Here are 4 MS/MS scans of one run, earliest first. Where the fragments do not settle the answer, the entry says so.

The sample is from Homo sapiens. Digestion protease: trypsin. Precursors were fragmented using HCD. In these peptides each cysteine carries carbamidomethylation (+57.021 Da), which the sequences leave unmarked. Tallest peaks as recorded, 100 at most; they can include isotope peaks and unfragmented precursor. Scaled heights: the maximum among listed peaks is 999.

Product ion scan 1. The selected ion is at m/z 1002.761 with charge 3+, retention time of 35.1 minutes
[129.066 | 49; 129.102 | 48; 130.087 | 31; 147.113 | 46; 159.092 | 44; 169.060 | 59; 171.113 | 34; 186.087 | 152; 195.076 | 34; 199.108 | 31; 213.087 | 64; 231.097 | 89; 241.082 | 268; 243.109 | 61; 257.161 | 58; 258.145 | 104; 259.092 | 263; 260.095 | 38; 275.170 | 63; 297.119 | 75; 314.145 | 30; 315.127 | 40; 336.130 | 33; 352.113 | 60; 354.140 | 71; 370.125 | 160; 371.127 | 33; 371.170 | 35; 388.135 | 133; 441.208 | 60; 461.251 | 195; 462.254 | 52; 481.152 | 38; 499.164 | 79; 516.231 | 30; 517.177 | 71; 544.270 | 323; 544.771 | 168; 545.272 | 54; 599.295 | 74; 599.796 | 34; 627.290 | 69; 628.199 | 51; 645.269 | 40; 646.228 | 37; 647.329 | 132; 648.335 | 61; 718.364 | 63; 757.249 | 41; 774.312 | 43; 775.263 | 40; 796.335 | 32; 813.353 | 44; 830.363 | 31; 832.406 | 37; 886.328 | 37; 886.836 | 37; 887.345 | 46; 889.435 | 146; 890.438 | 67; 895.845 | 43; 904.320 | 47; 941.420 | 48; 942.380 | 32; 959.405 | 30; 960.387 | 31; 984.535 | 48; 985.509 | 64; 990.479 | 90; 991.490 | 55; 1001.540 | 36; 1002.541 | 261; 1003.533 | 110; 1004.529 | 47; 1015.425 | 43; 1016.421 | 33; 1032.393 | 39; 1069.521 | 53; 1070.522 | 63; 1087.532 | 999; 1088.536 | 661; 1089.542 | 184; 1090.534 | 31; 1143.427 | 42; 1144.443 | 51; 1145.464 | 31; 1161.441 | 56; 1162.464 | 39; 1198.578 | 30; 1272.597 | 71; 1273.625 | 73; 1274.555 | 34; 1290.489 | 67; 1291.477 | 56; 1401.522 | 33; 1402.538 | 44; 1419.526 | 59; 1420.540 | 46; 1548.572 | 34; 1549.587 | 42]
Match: EEEEEEEKEEEEGQGQPTGNAWWQK picked at isotope +1
Posterior probability: 0.90
Chemical formula: C126H181N33O53 | Share of listed intensity explained: 76%
Ions assigned: [(129.10, "y1-H2O"), (130.09, "y1-NH3"), (147.11, "y1"), (159.09, "immonium W"), (171.11, "internal PT-CO"), (186.09, "internal GQ"), (199.11, "internal PT"), (231.10, "a2"), (241.08, "b2-H2O"), (243.11, "internal GQG"), (257.16, "y2-H2O"), (258.15, "y2-NH3"), (259.09, "b2"), (260.10, "b2 iso1"), (275.17, "y2"), (297.12, "internal EGQ-H2O"), (314.15, "internal QGQ"), (315.13, "internal EGQ"), (370.13, "b3-H2O"), (371.13, "b3-H2O iso1"), (371.17, "internal GQGQ"), (388.14, "b3"), (441.21, "internal PTGNA"), (461.25, "y3"), (462.25, "y3 iso1"), (499.16, "b4-H2O"), (516.23, "internal EEEK"), (517.18, "b4"), (544.27, "y9++"), (544.77, "y9++ iso1"), (545.27, "y9++ iso2"), (599.30, "y10-H2O++"), (599.80, "y10-H2O++ iso1"), (627.29, "internal PTGNAW"), (647.33, "y4"), (648.34, "y4 iso1"), (718.36, "y5"), (757.25, "b6-H2O"), (775.26, "b6"), (832.41, "y6"), (889.44, "y7"), (890.44, "y7 iso1"), (895.85, "b15++"), (959.41, "y24+++"), (990.48, "y8"), (991.49, "y8 iso1"), (1032.39, "b8"), (1069.52, "y9-H2O"), (1070.52, "y9-H2O iso1"), (1087.53, "y9"), (1088.54, "y9 iso1"), (1089.54, "y9 iso2"), (1143.43, "b9-H2O"), (1144.44, "b20++"), (1161.44, "b9"), (1290.49, "b10"), (1401.52, "b11-H2O"), (1402.54, "b11-H2O iso1"), (1419.53, "b11"), (1420.54, "b11 iso1"), (1548.57, "b12"), (1549.59, "b12 iso1")]

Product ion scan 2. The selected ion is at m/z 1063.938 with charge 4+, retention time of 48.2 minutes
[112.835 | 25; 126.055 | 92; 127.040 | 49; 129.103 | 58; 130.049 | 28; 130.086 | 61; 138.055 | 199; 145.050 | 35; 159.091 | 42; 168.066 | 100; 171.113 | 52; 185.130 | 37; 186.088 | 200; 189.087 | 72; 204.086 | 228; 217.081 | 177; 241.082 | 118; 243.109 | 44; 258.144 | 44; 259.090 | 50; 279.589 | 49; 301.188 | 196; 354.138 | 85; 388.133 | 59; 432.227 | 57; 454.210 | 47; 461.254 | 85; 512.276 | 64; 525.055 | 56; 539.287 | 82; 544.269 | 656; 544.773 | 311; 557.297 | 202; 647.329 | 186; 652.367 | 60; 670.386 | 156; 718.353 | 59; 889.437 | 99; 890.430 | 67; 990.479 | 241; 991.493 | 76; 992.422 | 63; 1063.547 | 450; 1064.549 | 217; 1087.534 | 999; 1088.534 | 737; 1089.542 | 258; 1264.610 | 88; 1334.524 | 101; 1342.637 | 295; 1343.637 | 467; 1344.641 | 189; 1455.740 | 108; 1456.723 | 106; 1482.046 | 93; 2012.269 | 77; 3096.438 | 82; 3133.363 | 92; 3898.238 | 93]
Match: SEEEEEEEEKEEEEEEEKEEEEGQGQPTGNAWWQK
Posterior probability: 0.60
Lower-ranked matches: something unlisted - 0.40
Ions assigned: [(129.10, "y1-H2O"), (130.09, "y1-NH3"), (159.09, "immonium W"), (186.09, "internal GQ"), (189.09, "a2"), (217.08, "b2"), (241.08, "internal EE-H2O"), (243.11, "internal GQG"), (258.14, "y2-NH3"), (259.09, "internal EE"), (388.13, "internal EEE"), (461.25, "y3"), (544.27, "y9++"), (544.77, "y9++ iso1"), (647.33, "y4"), (718.35, "y5"), (889.44, "y7"), (990.48, "y8"), (1087.53, "y9"), (1088.53, "y9 iso1"), (1089.54, "y9 iso2"), (1482.05, "b24-H2O++"), (3133.36, "y26")]

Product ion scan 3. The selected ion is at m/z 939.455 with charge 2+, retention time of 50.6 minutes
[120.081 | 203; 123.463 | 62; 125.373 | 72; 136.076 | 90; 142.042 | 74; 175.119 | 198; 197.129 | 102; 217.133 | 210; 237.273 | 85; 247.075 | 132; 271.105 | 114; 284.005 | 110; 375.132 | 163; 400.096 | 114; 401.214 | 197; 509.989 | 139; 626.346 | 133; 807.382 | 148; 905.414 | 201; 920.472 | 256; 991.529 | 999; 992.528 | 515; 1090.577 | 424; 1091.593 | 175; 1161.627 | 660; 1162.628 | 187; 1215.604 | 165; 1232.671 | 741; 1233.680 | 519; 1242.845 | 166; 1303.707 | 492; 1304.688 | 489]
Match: DMAGAQ(+0.98)AAAVALNEEFLR
Posterior probability: 0.90
Lower-ranked matches: DMAGAQAAAVALNEEFLR picked at isotope +1 - 0.10
Chemical formula: C80H128N22O28S | Share of listed intensity explained: 66%
Ions assigned for the first candidate: [(120.08, "immonium F"), (175.12, "y1"), (247.08, "b2"), (375.13, "b4"), (920.47, "y7"), (991.53, "y8"), (992.53, "y8 iso1"), (1090.58, "y9"), (1161.63, "y10"), (1162.63, "y10 iso1"), (1232.67, "y11"), (1233.68, "y11 iso1"), (1303.71, "y12")]

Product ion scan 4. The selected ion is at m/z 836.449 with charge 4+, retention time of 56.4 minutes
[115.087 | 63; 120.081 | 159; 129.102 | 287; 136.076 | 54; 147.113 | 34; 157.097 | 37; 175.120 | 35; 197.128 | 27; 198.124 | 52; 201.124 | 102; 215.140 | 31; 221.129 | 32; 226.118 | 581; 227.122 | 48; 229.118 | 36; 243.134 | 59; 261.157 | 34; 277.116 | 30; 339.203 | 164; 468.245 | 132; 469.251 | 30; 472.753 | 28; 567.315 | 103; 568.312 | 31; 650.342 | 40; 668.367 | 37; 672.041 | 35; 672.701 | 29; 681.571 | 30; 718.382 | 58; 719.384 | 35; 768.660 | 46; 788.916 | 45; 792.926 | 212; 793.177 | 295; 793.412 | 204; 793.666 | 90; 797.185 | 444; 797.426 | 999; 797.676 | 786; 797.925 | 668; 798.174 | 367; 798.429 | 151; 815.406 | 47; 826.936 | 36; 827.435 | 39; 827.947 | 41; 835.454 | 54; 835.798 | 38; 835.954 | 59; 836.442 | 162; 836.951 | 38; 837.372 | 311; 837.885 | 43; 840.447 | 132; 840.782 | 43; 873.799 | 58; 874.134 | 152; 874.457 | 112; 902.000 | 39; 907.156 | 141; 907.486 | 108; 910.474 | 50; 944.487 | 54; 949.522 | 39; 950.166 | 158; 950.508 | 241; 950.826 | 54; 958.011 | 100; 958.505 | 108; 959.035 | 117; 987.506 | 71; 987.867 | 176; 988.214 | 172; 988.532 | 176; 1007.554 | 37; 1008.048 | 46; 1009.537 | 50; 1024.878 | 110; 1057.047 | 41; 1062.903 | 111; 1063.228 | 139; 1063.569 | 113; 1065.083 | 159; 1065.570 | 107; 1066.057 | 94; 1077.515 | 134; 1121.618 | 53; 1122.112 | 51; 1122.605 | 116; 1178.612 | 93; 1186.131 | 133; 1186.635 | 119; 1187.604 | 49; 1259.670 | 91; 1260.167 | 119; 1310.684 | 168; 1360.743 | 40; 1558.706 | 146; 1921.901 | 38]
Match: GVPQIEVTFEIDVNGILRVTAEDKGTGNKNK picked at isotope +1
Posterior probability: 0.90
Chemical formula: C145H241N41O49 | Share of listed intensity explained: 19%
Ions assigned: [(120.08, "immonium F"), (129.10, "a2"), (147.11, "y1"), (157.10, "b2"), (221.13, "y6+++"), (261.16, "y2"), (472.75, "y9-NH3++"), (672.04, "y19+++"), (718.38, "y7"), (719.38, "y7 iso1"), (873.80, "y24+++"), (874.13, "y24+++ iso1"), (944.49, "y9-NH3"), (949.52, "y18-NH3++"), (958.01, "y18++"), (958.51, "y18++ iso1"), (1007.55, "y19++"), (1008.05, "y19++ iso1"), (1065.08, "y20++"), (1121.62, "y21++"), (1122.11, "y21++ iso1"), (1122.61, "y21++ iso2"), (1186.13, "y22++"), (1186.64, "y22++ iso1"), (1259.67, "y23++"), (1260.17, "y23++ iso1"), (1310.68, "b12-H2O")]